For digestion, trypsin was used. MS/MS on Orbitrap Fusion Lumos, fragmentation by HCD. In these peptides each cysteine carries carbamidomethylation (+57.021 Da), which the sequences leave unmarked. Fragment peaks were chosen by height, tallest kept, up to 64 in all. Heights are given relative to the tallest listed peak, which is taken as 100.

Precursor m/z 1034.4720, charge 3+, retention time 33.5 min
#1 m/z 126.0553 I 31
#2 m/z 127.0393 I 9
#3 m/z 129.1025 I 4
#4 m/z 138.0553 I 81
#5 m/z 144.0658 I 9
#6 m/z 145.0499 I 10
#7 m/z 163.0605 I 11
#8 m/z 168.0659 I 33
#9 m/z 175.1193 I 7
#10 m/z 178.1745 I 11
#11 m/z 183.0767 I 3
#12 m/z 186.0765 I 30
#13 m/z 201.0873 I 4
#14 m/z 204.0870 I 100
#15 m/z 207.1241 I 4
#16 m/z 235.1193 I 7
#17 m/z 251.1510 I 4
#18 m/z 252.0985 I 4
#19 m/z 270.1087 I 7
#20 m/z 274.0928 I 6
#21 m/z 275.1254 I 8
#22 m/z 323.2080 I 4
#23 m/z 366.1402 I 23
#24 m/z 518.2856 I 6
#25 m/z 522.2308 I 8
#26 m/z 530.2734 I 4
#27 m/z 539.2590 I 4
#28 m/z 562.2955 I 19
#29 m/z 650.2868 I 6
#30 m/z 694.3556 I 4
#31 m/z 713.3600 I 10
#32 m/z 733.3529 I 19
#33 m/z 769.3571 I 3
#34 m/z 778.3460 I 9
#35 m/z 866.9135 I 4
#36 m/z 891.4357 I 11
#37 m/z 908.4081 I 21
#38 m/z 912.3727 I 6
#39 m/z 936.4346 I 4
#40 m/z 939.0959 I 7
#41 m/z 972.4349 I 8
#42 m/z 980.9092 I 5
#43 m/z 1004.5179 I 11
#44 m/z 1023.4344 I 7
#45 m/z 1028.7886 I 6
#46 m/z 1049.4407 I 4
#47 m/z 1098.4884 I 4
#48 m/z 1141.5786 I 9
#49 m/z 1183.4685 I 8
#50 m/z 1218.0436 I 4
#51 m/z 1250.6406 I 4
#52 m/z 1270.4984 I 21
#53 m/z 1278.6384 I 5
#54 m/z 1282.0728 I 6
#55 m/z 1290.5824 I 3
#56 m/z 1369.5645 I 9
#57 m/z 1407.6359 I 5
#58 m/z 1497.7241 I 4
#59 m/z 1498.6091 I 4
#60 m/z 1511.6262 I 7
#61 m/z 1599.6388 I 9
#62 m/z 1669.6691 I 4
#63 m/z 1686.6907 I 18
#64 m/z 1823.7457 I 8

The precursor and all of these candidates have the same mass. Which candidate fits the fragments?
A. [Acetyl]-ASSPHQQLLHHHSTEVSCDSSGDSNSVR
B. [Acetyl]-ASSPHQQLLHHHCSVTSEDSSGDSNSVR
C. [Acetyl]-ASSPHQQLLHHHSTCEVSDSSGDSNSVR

A - [Acetyl]-ASSPHQQLLHHHSTEVSCDSSGDSNSVR. Ion matches (b and y): 24 for A, 19 for B and 21 for C.

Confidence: 0.99
Matched peaks:
175.12	y1
183.08	b2-H2O
201.09	b2
270.11	b3-H2O
522.23	b5
562.30	y5
650.29	b6
778.35	b7
866.91	b15^2
891.44	b8
908.41	y9
912.37	y17^2
980.91	y18^2
1004.52	b9
1023.43	y10
1028.79	prec-NH3^3
1049.44	y19^2
1141.58	b10
1183.47	y11
1218.04	y22-NH3^2
1250.64	a11
1270.50	y12
1278.64	b11
1282.07	y23-NH3^2
1290.58	y23^2
1369.56	y13
1407.64	y25^2
1498.61	y14
1669.67	y16-NH3
1686.69	y16
1823.75	y17